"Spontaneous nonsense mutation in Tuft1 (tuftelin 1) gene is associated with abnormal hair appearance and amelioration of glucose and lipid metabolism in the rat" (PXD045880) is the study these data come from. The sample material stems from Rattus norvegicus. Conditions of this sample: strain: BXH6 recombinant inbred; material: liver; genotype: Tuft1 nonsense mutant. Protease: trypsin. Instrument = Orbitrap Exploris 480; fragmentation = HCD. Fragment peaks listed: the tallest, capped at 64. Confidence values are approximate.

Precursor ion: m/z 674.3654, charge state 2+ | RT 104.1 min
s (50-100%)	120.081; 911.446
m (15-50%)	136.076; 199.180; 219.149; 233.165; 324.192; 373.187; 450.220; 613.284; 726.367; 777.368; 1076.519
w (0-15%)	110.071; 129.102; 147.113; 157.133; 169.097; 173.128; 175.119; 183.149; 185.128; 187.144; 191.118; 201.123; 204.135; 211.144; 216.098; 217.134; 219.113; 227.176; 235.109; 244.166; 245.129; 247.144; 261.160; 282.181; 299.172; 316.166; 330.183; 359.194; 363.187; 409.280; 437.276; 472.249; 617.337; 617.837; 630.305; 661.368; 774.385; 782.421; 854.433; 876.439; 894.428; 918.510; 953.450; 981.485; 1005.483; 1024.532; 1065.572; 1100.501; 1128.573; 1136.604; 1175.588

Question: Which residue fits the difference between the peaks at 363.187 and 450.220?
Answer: With a residue mass of 87.032, serine (S) matches the gap of 87.033.

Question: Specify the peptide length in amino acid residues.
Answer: 12 amino acid residues.

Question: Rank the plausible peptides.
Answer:
1) [-17.0265]-QVLIGQLYSTDK | 99%

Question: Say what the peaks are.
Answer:
129.10 y1-H2O
136.08 Y immonium
147.11 y1
299.17 internal IGQ
324.19 b3
363.19 y3
409.28 a4
437.28 b4
450.22 y4
613.28 y5
726.37 y6
854.43 y7
894.43 y8-NH3
911.45 y8
1024.53 y9
Further peaks fit a co-eluting peptide: IPAFGSIPIEFR, charge 2, m/z 673.88; its peaks: y1 175.12, b2 211.14, b3 282.18, y5 661.37, y8 918.51, y9 1065.57, y10 1136.60